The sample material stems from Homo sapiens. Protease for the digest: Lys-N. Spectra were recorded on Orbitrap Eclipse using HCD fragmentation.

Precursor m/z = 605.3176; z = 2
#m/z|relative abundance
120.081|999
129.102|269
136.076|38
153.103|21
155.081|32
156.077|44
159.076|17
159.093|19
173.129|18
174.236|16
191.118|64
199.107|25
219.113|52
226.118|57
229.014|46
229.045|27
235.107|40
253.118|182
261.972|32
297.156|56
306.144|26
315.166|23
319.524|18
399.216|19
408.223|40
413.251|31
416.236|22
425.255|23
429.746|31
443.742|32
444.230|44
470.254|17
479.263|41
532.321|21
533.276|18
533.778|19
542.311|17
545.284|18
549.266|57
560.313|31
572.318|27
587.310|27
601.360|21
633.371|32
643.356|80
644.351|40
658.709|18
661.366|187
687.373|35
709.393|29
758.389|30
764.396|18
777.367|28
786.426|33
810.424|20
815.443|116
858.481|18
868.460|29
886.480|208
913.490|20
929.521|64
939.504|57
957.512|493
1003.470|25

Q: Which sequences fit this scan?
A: KAGGVFTPGAAFS
Match confidence: secure

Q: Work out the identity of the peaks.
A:
m/z 120.081: immonium F
m/z 957.512: b11
m/z 886.480: b10
m/z 661.366: b7
m/z 253.118: y2
m/z 815.443: b9
m/z 643.356: b7-18
m/z 929.521: a11
m/z 191.118: internal AF-28
m/z 549.266: y6
m/z 939.504: b11-18
m/z 226.118: internal PGA
m/z 297.156: b4-17
m/z 219.113: internal AF
m/z 479.263: b11^2
m/z 408.223: b9^2
m/z 235.107: y2-18
m/z 155.081: internal PG
m/z 633.371: a7
m/z 443.742: b10^2
m/z 413.251: b5
m/z 560.313: b6
m/z 868.460: b10-18
m/z 306.144: y3-18
m/z 199.107: internal TP
m/z 532.321: a6
m/z 399.216: b9-18^2
m/z 858.481: a10
m/z 470.254: b11-18^2
m/z 542.311: b6-18

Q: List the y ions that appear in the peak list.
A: y2 and y6.

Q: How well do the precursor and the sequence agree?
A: Theoretical m/z 605.3168; mass error +1.4 ppm.

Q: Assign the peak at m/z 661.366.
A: Ion: b7. m/z: 661.366. Corresponds to the first 7 residues (KAGGVFT), charge 1+.